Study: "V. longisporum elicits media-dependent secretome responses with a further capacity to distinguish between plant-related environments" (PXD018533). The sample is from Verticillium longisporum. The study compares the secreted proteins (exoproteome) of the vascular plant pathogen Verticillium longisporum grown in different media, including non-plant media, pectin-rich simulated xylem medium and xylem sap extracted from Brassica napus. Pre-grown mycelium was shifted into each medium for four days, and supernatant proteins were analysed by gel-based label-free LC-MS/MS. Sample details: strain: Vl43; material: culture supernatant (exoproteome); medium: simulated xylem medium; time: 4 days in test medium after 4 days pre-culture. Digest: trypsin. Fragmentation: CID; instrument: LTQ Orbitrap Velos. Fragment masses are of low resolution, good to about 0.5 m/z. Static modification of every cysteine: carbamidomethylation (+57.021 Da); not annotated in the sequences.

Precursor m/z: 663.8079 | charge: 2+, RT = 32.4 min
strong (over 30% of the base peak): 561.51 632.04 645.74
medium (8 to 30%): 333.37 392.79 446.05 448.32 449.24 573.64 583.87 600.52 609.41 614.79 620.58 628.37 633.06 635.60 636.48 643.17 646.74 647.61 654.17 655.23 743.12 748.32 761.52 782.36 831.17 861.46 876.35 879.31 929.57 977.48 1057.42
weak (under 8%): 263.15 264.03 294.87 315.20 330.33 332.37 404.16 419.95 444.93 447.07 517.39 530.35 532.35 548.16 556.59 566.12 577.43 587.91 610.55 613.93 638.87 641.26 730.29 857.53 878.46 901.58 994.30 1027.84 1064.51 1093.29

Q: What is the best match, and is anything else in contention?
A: M(ox)DSTDSIIDVSK
Reliability: 0.99

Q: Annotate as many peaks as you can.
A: 263.15 = b2, 315.20 = y3-H2O, 333.37 = y3, 448.32 = y4, 548.16 = b5-H2O, 561.51 = y5, 566.12 = b5, 748.32 = b7-H2O, 761.52 = y7, 861.46 = b8-H2O, 876.35 = y8, 879.31 = b8, 977.48 = y9, 994.30 = b9, 1064.51 = y10